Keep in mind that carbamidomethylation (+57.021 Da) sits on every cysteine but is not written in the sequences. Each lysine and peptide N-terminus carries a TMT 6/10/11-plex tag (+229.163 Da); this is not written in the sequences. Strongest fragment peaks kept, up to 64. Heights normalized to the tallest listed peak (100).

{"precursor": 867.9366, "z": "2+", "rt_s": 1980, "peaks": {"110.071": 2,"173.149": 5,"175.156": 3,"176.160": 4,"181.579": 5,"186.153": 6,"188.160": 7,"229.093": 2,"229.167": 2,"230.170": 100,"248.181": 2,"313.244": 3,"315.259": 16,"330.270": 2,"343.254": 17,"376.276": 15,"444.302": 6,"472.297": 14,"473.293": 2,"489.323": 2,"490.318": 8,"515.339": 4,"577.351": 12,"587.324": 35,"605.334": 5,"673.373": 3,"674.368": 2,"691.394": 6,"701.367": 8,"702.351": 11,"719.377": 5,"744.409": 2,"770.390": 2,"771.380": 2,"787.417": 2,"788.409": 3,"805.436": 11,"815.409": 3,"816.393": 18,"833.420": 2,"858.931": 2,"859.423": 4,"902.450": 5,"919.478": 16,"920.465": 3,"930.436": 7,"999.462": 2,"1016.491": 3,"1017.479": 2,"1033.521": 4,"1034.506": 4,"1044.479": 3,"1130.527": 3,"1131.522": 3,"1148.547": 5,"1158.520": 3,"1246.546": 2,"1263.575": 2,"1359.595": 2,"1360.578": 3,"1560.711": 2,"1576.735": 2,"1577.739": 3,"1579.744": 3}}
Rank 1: TDDNINNDNNK [very strong]
Monoisotopic mass: 1733.8586 Da | Precursor mass error: +0.0 ppm | Explained intensity: 54% | Bonds covered: 6 of 10 | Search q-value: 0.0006 | Precursor neutral mass: 1733.859 Da | Residues the ladder does not order: T1-I5
Peak identities: {"tag ion": 230.170, "y3-NH3": 587.324, "y5-NH3": 816.393, "y1": 376.276, "y4-NH3": 702.351, "y4-H2O": 701.367, "y2": 490.318, "y6-NH3": 930.436, "b6": 902.450, "y4": 719.377, "prec-NH3 2+": 859.423, "b8": 1131.522, "b5": 788.409, "y5-H2O": 815.409, "b7": 1016.491, "y2-NH3": 473.293, "y5": 833.420, "prec-H2O 2+": 858.931, "b7-NH3": 999.462, "b5-NH3": 771.380, "b5-H2O": 770.390, "b10": 1359.595}

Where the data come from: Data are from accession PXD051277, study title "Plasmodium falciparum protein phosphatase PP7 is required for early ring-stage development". Source organism: Plasmodium falciparum 3D7. Saponin-lysed schizont pellets, urea lysis, LysC/trypsin digestion, TMT10plex labelling and pooling, SMOAC (TiO2 then Fe-NTA) phosphopeptide enrichment, basic reversed-phase fractionation; Orbitrap Eclipse with HCD MS2 or SPS-MS3 acquisition. Conditions of this sample: strain: 3D7 DiCre PP7-HA:loxP; material: schizonts (saponin-lysed parasite pellet); medium: RPMI 1640 with Albumax II in human erythrocytes; extract: SMOAC phosphopeptide enrichment, basic reversed-phase fractionation; tmt channels: vehicle (DMSO) vs rapamycin-induced PP7 disruption, 5 each; fraction: fraction 4. Protease: trypsin. The mass spectrometer used was Orbitrap Eclipse, with HCD as the fragmentation method.